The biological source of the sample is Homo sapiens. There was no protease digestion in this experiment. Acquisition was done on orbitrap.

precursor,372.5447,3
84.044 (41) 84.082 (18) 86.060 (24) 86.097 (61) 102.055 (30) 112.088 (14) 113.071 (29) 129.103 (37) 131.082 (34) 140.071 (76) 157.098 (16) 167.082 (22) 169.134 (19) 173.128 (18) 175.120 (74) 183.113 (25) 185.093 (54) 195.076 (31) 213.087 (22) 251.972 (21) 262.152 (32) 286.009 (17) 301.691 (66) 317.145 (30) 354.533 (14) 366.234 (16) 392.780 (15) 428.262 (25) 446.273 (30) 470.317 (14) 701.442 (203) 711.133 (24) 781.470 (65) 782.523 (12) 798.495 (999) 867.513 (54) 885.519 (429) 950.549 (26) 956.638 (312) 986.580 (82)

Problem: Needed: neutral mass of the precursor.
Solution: Neutral mass: 1114.612 Da; formula: (m/z − 1.00728) × 3.

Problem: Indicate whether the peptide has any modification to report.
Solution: No.

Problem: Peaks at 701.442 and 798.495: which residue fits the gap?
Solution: With a residue mass of 97.053, proline (P) matches the gap of 97.053.

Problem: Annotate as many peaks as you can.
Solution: 175.120 y1 | 262.152 y2 | 446.273 y4 | 301.691 y5^2+ | 701.442 y6 | 798.495 y7 | 885.519 y8 | 986.580 y9 | 428.262 y4-18 | 781.470 y7-17 | 867.513 y8-18 | 213.087 b2-18 | 102.055 a1 | 157.098 int SP-28 | 167.082 int SP-18 | 185.093 int SP | 84.044 immonium E-18 | 86.097 immonium L/I | 112.088 immonium R-17

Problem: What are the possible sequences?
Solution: ETSPVRAISR
Confidence in the match: high

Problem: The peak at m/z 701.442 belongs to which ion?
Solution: That peak, m/z 701.442, is y6: the last 6 residues (VRAISR), charge 1+.

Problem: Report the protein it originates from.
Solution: Autophagy-related protein 16-1 (ATG16L1, Q676U5), residues 253 to 262.